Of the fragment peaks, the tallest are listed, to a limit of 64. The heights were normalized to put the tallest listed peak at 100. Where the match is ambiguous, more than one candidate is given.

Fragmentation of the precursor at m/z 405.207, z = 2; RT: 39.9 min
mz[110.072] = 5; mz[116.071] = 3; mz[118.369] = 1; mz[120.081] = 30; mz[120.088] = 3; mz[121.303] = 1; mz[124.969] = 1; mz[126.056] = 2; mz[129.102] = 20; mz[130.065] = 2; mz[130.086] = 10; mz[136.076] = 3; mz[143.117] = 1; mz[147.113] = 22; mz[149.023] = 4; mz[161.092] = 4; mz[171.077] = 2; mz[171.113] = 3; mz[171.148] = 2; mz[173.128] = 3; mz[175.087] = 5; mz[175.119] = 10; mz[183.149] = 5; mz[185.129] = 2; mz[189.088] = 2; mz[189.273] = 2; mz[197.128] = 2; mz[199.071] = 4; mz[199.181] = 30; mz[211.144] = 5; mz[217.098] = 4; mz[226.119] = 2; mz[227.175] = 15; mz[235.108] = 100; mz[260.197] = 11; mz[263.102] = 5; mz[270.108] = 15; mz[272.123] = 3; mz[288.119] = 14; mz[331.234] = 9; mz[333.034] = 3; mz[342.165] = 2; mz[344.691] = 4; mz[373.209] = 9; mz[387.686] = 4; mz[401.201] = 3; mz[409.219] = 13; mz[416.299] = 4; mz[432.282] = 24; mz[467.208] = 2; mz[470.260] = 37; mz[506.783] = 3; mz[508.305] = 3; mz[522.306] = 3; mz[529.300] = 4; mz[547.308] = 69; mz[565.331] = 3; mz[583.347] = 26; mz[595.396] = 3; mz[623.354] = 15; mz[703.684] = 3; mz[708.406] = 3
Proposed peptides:
- DFDTALK 80%
- FDDTALK 5%
Observed mass: 808.399 Da
Assigned peaks, taking the likeliest candidate:
mz[110.072] = 5 [?]; mz[116.071] = 3 [?]; mz[118.369] = 1 [?]; mz[120.081] = 30 [F immonium]; mz[120.088] = 3 [?]; mz[121.303] = 1 [?]; mz[124.969] = 1 [?]; mz[126.056] = 2 [?]; mz[129.102] = 20 [y1-H2O]; mz[130.065] = 2 [?]; mz[130.086] = 10 [y1-NH3]; mz[136.076] = 3 [?]; mz[143.117] = 1 [?]; mz[147.113] = 22 [y1]; mz[149.023] = 4 [?]; mz[161.092] = 4 [?]; mz[171.077] = 2 [?]; mz[171.113] = 3 [?]; mz[171.148] = 2 [?]; mz[173.128] = 3 [?]; mz[175.087] = 5 [?]; mz[175.119] = 10 [?]; mz[183.149] = 5 [?]; mz[185.129] = 2 [AL internal]; mz[189.088] = 2 [?]; mz[189.273] = 2 [?]; mz[197.128] = 2 [?]; mz[199.071] = 4 [?]; mz[199.181] = 30 [?]; mz[211.144] = 5 [?]; mz[217.098] = 4 [?]; mz[226.119] = 2 [?]; mz[227.175] = 15 [?]; mz[235.108] = 100 [a2]; mz[260.197] = 11 [y2]; mz[263.102] = 5 [b2]; mz[270.108] = 15 [DTA-H2O internal]; mz[272.123] = 3 [?]; mz[288.119] = 14 [DTA internal]; mz[331.234] = 9 [y3]; mz[333.034] = 3 [?]; mz[342.165] = 2 [?]; mz[344.691] = 4 [?]; mz[373.209] = 9 [?]; mz[387.686] = 4 [?]; mz[401.201] = 3 [DTAL internal]; mz[409.219] = 13 [?]; mz[416.299] = 4 [?]; mz[432.282] = 24 [y4]; mz[467.208] = 2 [?]; mz[470.260] = 37 [?]; mz[506.783] = 3 [?]; mz[508.305] = 3 [?]; mz[522.306] = 3 [?]; mz[529.300] = 4 [y5-H2O]; mz[547.308] = 69 [y5]; mz[565.331] = 3 [?]; mz[583.347] = 26 [?]; mz[595.396] = 3 [?]; mz[623.354] = 15 [?]; mz[703.684] = 3 [?]; mz[708.406] = 3 [?]

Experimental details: This sample is of Homo sapiens origin. Peptides were fragmented with HCD.